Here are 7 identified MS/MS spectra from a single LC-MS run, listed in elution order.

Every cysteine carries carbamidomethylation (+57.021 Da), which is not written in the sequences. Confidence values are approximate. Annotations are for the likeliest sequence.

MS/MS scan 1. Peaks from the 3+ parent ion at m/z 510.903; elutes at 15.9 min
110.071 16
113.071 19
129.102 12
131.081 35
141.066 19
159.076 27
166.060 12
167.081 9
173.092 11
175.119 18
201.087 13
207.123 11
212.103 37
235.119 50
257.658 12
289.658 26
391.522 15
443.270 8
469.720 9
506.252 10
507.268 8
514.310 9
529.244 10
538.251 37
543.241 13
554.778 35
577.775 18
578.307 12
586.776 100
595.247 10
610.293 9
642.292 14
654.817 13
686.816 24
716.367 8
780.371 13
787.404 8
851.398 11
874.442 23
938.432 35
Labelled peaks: 110.071: imm. H, 131.081: a2, 141.066: b2-18, 159.076: b2, 173.092: int. TA, 175.119: y1, 201.087: int. AE, 207.123: int. PH-28, 212.103: b3-18, 235.119: int. PH, 257.658: y5-64(2+), 289.658: y5(2+), 443.270: y4-64, 469.720: y9(2+), 506.252: y10-64(2+), 507.268: y4, 514.310: y5-64, 529.244: y10-18(2+), 538.251: y10(2+), 554.778: y11-64(2+), 577.775: y11-18(2+), 578.307: y5, 586.776: y11(2+), 595.247: int. PHSASD, 642.292: y12-18(2+), 654.817: y13-64(2+), 686.816: y13(2+), 716.367: y7-64, 780.371: y7, 787.404: y8-64, 851.398: y8, 874.442: y9-64, 938.432: y9
Assignment: GTAEPHSASDAGM[+15.9949]KR - 99%

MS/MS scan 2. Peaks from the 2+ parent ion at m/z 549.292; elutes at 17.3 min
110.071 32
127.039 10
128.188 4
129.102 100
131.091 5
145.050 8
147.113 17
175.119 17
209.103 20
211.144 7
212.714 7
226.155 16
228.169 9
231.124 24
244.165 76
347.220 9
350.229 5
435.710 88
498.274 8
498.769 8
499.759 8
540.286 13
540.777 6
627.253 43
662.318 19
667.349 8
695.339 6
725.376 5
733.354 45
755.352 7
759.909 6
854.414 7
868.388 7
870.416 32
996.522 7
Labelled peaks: 110.071: imm. H, 129.102: y1-18, 147.113: y1, 209.103: int. HA, 211.144: b2-17, 226.155: y2-18, 228.169: b2, 244.165: y2, 347.220: b3-18, 435.710: y8(2+), 499.759: y9(2+), 540.286: precursor-18(2+), 540.777: precursor-17(2+), 662.318: y6, 725.376: b7, 733.354: y7, 854.414: b8, 870.416: y8
Assignment: VKHASMAEPK - 99%

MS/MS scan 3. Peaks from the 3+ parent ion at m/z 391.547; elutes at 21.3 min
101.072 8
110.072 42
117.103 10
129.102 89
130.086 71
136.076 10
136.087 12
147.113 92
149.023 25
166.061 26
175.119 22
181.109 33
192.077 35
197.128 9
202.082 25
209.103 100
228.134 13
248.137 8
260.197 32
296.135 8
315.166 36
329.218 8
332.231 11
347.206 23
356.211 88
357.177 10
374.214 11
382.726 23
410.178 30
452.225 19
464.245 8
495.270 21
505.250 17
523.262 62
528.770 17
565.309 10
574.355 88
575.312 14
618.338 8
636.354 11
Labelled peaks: 101.072: imm. Q, 129.102: y1-18, 130.086: y1-17, 147.113: y1, 228.134: b2, 315.166: int. EGK, 332.231: y3, 357.177: b3, 464.245: y8-18(2+), 505.250: b9-17(2+), 528.770: y9-17(2+), 575.312: y5
Assignment: VQELQNEGKK - 99%
Probably co-isolated: AHSNILK (2+, m/z 391.73): 209.103: b2, 260.197: y2, 296.135: b3, 410.178: b4, 523.262: b5, 574.355: y5

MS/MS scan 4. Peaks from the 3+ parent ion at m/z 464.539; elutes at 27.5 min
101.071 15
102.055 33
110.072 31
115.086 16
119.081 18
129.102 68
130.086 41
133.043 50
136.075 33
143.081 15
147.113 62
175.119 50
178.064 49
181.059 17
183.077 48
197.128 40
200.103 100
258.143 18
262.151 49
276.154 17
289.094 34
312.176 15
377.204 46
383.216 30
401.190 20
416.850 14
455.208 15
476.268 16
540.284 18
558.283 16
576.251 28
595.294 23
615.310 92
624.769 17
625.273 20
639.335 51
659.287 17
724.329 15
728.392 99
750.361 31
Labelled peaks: 101.071: a1, 102.055: imm. E, 110.072: imm. H, 133.043: imm. C(cam), 175.119: y1, 312.176: y2, 383.216: y3, 595.294: y5-64, 659.287: y5
Assignment: QLTCTEEM[+15.9949]AHR - 90%

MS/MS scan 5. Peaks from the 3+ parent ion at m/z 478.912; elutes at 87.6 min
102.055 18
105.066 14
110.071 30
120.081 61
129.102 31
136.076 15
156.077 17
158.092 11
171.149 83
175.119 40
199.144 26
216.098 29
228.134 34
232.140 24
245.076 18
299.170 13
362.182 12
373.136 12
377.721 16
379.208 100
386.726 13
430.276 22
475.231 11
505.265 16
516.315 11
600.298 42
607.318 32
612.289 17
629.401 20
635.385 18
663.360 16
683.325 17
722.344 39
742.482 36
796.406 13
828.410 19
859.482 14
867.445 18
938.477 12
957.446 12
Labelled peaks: 102.055: imm. E, 120.081: imm. F, 158.092: y1-17, 175.119: y1, 232.140: y2, 362.182: y3-17, 373.136: int. DQE, 379.208: y3, 600.298: b5, 607.318: y5, 722.344: y6, 828.410: b7, 957.446: b8
Assignment: KVDQELDEVFGR - 99%

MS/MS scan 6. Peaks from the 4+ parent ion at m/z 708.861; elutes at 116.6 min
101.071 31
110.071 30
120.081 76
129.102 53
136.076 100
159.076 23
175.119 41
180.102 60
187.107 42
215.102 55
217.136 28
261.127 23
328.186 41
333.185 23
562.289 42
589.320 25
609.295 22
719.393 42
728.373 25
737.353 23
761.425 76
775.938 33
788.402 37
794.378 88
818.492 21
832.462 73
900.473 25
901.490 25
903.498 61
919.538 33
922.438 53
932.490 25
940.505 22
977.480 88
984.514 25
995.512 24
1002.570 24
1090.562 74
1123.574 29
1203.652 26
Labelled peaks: 101.071: imm. Q, 120.081: imm. F, 175.119: y1, 261.127: b2, 333.185: y3, 609.295: y5, 728.373: b12(2+), 737.353: y7, 794.378: y8, 922.438: y9
Assignment: LM[+15.9949]PLLRQEELESVEAGVQGGAFEGTR - 90%

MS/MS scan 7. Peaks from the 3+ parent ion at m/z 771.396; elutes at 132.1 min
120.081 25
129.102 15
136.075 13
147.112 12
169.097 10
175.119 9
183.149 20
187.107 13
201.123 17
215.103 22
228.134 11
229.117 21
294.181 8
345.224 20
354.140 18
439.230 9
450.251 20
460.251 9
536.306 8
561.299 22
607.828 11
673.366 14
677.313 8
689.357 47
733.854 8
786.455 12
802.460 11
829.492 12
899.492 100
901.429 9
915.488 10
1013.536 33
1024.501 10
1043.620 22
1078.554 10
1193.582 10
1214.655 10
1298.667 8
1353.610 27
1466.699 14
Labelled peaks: 175.119: y1, 201.123: int. EV-28, 228.134: int. LN, 229.117: int. EV, 345.224: y3, 354.140: b4-18, 450.251: y8(2+), 460.251: y4, 561.299: y5, 689.357: y6, 899.492: y8, 901.429: b9, 1013.536: y9, 1298.667: y12
Assignment: EANGITSEVLDGLNPIQTDLGR - 90%
Probably co-isolated: VDLNSNGFICDYELHELFK (3+, m/z 771.70): 147.112: y1, 215.103: b2, 294.181: y2, 536.306: y4, 673.366: y5, 786.455: y6, 915.488: y7, 1078.554: y8, 1193.582: y9, 1353.610: y10, 1466.699: y11

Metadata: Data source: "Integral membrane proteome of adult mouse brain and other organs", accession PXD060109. Organism of origin: Mus musculus. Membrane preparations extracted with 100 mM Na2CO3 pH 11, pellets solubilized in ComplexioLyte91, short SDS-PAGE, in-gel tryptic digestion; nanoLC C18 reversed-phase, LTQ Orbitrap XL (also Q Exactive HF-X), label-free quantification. Sample details: genotype: wild type; material: lung; extract: integral membrane fraction (carbonate-extracted); time: adult. Proteolytic enzyme: trypsin.